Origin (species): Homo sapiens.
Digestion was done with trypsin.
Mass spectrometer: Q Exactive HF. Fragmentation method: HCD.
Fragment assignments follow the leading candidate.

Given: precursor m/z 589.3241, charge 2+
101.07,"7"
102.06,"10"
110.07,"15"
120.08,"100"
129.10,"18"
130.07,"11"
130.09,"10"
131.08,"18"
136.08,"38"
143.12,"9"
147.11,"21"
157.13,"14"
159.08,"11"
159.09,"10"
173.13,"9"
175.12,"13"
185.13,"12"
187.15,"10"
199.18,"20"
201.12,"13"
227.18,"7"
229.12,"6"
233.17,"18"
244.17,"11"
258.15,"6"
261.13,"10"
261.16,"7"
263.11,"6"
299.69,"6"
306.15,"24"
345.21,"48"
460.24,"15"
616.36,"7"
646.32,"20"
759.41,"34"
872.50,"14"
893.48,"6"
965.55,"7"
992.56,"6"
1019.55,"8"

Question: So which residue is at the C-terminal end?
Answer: It is lysine (K).

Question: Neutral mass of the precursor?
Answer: The calculation (m/z − 1.00728) × 2 returns 1176.634 Da.

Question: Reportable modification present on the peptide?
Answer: No reportable modification.

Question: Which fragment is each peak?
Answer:
120.08	immonium F
345.21	y3
759.41	y6
306.15	b3
147.11	y1
646.32	y5
199.18	internal-LL-CO
129.10	y1-H2O
131.08	a2
233.17	internal-FL-CO
460.24	y4
872.50	y7
159.08	b2
159.09	immonium W
130.09	y1-NH3
1019.55	y8
227.18	internal-LL
261.16	internal-FL

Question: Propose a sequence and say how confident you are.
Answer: SAFLLWDPTK (prob. 90%)